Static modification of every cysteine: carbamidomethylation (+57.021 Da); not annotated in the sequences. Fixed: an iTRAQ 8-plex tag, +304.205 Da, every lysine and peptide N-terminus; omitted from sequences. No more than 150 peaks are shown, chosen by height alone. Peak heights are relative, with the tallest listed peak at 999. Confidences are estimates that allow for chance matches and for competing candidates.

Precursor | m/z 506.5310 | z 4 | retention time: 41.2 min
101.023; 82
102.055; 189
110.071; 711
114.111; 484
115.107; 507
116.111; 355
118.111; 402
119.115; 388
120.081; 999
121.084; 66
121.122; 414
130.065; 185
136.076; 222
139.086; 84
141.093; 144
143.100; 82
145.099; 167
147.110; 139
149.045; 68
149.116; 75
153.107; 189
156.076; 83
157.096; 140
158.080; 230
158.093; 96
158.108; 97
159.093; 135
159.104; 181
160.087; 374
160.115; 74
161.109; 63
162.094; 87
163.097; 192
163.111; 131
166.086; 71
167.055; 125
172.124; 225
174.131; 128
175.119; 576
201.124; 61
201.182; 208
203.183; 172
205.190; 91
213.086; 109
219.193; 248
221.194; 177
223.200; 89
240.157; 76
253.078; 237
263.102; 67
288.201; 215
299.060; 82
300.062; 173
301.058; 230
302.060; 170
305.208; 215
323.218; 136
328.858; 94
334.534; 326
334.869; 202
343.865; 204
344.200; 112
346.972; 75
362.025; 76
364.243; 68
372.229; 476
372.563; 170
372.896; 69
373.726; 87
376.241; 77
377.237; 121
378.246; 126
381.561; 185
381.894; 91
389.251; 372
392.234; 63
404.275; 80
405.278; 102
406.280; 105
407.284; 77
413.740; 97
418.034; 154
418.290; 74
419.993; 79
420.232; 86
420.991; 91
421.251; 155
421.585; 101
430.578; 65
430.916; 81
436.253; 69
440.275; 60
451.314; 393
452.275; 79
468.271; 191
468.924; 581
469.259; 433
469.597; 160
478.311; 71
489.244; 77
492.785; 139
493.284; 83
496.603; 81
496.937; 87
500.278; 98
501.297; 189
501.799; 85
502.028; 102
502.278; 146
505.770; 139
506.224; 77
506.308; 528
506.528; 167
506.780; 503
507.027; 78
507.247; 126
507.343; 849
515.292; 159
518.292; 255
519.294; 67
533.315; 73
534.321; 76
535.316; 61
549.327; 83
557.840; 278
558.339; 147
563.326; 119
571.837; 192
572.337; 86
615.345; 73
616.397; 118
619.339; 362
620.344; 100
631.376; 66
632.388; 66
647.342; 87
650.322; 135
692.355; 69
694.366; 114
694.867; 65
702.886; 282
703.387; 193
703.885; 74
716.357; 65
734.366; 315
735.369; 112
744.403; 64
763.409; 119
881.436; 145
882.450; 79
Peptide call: RREPWLFDTETLR
Reliability: firm
Modified residues: only the fixed ones | Elemental formula: C84[13C]7H143N26[15N]O25 | Precursor neutral mass: 2022.095 Da | Order not fixed by the main ion series: R1-E3, P4-W5
Peak assignments:
immonium E 102.055
reporter ion 114.111
reporter ion 115.107
reporter ion 116.111
reporter ion 118.111
reporter ion 119.115
reporter ion 121.122
y1-NH3 158.093
immonium W 159.093
y1 175.119
y2 288.201
b5³⁺ 343.865
b5³⁺+i 344.200
y3-NH3 372.229
b3²⁺ 373.726
b6³⁺ 381.561
b6³⁺+i 381.894
y3 389.251
b4-NH3²⁺ 413.740
b7³⁺ 430.578
b7³⁺+i 430.916
b8³⁺ 468.924
b8³⁺+i 469.259
b8³⁺+2i 469.597
y8-NH3²⁺ 489.244
y4-H2O 500.278
prec-H2O⁴⁺ 502.028
prec-NH3⁴⁺ 502.278
prec⁴⁺ 506.528
b5²⁺ 515.292
y4 518.292
y4+i 519.294
b6-NH3²⁺ 563.326
b6²⁺ 571.837
b6²⁺+i 572.337
y5 619.339
y5+i 620.344
b8-NH3²⁺ 694.366
b8-NH3²⁺+i 694.867
b8²⁺ 702.886
b8²⁺+i 703.387
b8²⁺+2i 703.885
y6-H2O 716.357
y6 734.366
y6+i 735.369
b9-H2O²⁺ 744.403
y7 881.436

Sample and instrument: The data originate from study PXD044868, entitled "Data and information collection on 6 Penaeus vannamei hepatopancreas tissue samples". Sampled organism(s): Penaeus vannamei. Recorded for this sample: material: hepatopancreas; treatment: white spot syndrome virus infection; time: 12 h post infection. Peptides were produced with trypsin as the protease. The instrument was Q Exactive HF.